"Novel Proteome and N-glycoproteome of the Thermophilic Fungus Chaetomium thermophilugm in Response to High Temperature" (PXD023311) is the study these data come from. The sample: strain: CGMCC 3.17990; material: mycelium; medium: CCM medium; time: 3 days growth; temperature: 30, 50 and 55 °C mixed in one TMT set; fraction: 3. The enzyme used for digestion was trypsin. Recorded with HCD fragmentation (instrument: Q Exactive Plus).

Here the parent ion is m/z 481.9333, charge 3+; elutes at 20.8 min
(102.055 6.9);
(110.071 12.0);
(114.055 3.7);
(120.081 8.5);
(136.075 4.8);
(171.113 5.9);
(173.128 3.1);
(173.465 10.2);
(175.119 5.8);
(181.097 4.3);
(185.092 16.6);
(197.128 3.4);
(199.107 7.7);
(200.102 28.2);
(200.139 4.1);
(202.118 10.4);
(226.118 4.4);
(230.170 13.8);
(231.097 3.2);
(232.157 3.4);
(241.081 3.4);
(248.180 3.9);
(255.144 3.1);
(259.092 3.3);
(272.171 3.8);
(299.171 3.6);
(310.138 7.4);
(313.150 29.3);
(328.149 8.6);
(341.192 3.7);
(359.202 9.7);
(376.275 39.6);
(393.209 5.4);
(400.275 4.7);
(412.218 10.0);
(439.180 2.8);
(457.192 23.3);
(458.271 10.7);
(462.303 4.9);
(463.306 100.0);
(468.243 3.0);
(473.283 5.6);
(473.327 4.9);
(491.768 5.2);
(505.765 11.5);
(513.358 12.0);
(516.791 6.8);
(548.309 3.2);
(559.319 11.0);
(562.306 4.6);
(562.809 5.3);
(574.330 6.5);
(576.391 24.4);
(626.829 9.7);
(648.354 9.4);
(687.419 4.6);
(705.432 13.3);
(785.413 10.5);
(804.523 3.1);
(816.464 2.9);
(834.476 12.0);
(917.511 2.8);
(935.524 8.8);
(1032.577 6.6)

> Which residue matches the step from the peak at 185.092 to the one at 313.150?
Peak-to-peak difference 128.058; matches glutamine (Q), residue mass 128.059.

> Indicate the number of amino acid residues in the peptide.
11 amino acid residues.

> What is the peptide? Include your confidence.
[Acetyl]-AAQVPTEELSK[TMT6plex] (almost certain)

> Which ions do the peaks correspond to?
ion	m/z
y1	376.275
y2	463.306
y2++	232.157
y3	576.391
y4	705.432
y5	834.476
y6	935.524
y7	1032.577
y7++	516.791
b1	114.055
b2	185.092
b3	313.150
b4	412.218
y4-H2O	687.419
y5-H2O	816.464
y6-H2O	917.511
internal-PT-CO	171.113
internal-PT-H2O	181.097
internal-VP	197.128
internal-PT	199.107
internal-AQ	200.102
internal-TE	231.097
internal-EE-H2O	241.081
internal-EE	259.092
internal-AQV	299.171
internal-PTE-H2O	310.138
internal-PTE	328.149
internal-PTEE	457.192
imm(E)	102.055
tag ion	230.170

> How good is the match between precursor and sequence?
The calculated m/z is 481.9346, so the error is -2.7 ppm.

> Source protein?
Methionine aminopeptidase 2 (CTHT_0063100, G0SEA9, Chaetomium thermophilum), residues 2 to 12.

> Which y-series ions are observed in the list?
y1, y2, y3, y4, y5, y6 and y7.